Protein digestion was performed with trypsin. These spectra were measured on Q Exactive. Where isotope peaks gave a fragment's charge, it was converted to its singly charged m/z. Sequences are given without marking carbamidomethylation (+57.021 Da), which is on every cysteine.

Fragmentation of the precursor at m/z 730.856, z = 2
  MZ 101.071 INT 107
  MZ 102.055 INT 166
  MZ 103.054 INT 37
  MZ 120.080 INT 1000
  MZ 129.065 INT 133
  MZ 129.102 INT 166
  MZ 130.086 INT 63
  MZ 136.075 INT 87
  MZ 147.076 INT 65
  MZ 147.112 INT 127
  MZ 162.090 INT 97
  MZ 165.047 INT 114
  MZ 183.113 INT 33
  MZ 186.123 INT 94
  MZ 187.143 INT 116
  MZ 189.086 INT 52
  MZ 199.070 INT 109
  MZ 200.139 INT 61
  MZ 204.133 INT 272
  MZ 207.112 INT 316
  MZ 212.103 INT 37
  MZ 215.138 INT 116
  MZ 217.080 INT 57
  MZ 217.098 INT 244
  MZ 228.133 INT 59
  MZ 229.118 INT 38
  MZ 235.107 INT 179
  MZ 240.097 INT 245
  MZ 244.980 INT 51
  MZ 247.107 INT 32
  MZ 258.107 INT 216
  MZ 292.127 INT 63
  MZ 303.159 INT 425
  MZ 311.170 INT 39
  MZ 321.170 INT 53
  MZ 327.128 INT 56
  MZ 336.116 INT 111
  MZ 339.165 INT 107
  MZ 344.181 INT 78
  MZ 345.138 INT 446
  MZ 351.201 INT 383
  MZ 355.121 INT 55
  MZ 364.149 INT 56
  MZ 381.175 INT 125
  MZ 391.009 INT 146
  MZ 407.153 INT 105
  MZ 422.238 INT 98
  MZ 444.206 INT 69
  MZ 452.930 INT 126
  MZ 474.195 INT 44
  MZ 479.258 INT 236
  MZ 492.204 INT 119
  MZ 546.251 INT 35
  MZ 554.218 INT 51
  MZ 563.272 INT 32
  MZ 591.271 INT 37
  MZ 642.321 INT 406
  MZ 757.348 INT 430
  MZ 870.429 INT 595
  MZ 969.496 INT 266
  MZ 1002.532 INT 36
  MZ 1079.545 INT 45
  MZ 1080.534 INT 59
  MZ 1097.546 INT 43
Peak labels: 147.112 y1+ +K, 204.133 y2+ +G, 351.201 y3+ +F, 422.238 y4+ +A, 479.258 y5+ +G, 642.321 y6+ +Y, 757.348 y7+ +D, 870.429 y8+ +I, 969.496 y9+ +V, 235.107 b2+ +FS, 364.149 b3+ +E, 492.204 b4+ +Q, 591.271 b5+ +V, 129.102 y1-H2O+, 130.086 y1-NH3+, 186.123 y2-H2O+, 1079.545 y10-H2O+, 1080.534 y10-NH3+, 217.098 b2-H2O+, 474.195 b4-H2O+, 207.112 a2+, 129.065 GA internal, 189.086 SE-CO internal, 199.070 SE-H2O internal, 200.139 QV-CO internal, 217.080 SE internal, 228.133 QV internal, 229.118 ID internal, 240.097 EQ-H2O internal, 258.107 EQ internal, 292.127 YGA internal, 327.128 SEQ-H2O internal, 336.116 DYG internal, 345.138 SEQ internal, 407.153 DYGA internal, 444.206 SEQV internal, 101.071 Q immonium, 102.055 E immonium, 120.080 F immonium, 136.075 Y immonium
Possible sequences:
1. FSEQVIDYGAFGK (prob. 0.99)
Mods: none
Chemical formula: C68H97N15O21
Calculated mass: 1459.6983 Da
Explained intensity: 78%
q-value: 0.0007
Observed mass: 1459.697 Da
Specificity: one end was not made by the enzyme
Order taken from the database: F1-S2